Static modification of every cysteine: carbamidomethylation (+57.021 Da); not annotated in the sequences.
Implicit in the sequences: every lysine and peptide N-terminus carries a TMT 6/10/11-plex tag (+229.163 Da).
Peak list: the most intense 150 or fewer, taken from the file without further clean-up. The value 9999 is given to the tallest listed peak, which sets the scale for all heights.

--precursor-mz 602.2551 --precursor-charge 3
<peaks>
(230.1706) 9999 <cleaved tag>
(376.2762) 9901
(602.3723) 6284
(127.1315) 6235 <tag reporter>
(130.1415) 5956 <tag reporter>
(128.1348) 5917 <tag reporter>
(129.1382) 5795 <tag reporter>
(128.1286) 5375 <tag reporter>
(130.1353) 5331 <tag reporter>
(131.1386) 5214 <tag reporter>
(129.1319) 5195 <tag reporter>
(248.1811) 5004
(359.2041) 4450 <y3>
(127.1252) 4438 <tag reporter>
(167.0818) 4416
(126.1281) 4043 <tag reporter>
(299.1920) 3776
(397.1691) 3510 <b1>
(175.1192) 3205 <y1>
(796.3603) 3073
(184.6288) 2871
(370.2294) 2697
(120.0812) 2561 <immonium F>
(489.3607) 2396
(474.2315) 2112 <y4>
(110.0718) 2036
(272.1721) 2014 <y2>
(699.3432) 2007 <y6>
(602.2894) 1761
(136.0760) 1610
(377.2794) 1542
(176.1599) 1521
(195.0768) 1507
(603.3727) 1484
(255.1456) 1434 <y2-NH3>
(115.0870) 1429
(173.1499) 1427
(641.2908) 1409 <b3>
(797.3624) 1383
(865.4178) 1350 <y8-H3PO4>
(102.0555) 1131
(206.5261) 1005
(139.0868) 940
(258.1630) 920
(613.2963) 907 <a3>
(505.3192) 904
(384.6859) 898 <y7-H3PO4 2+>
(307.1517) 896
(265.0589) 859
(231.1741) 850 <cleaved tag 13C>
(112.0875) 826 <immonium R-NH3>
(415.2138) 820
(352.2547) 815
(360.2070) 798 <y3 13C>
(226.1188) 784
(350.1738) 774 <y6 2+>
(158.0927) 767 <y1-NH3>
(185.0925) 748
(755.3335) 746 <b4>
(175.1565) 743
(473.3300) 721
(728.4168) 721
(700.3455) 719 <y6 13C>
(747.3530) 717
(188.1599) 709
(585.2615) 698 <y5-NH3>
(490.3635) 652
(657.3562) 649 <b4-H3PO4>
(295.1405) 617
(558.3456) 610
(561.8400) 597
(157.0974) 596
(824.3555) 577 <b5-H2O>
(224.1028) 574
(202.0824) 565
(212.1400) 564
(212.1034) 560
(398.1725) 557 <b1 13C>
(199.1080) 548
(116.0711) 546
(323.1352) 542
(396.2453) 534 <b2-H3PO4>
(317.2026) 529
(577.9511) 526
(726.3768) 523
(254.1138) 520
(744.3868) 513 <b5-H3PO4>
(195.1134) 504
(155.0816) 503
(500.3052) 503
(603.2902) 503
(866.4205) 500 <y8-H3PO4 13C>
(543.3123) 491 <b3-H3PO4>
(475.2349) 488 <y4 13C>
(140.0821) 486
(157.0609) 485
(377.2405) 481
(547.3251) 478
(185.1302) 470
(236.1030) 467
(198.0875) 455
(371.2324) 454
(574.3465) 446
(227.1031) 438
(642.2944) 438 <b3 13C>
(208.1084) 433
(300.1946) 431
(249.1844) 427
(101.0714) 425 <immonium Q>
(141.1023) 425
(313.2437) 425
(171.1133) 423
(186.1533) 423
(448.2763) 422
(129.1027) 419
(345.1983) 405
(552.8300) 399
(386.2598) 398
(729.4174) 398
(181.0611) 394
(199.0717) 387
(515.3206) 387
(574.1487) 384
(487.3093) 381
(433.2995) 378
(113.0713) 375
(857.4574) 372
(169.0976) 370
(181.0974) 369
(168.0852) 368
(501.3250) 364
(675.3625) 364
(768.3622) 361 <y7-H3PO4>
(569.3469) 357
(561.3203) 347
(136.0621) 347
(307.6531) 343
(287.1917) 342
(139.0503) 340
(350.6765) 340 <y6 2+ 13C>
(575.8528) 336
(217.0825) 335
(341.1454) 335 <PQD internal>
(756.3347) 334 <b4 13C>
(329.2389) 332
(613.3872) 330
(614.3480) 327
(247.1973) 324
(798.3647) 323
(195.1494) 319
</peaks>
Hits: {"S[Phospho]PFNSPS[Phospho]PQDSPR": "highly likely", "S[Phospho]PFNS[Phospho]PSPQDSPR": "less likely"}
Localization is not certain.
Mods: phosphorylation on S1 and phosphorylation on S7
Matched intensity: 50%
Bond coverage: 8 of 12
Source protein: Nuclear factor 1 C-type (NFIC, P08651)
Taxon: Homo sapiens
Precursor neutral mass: 1803.743 Da
Residues the ladder does not order: P2-F3, S5-S7, P8-Q9

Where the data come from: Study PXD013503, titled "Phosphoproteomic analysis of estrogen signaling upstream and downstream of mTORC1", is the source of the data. The sample was taken from Homo sapiens. Instrument used: Q Exactive.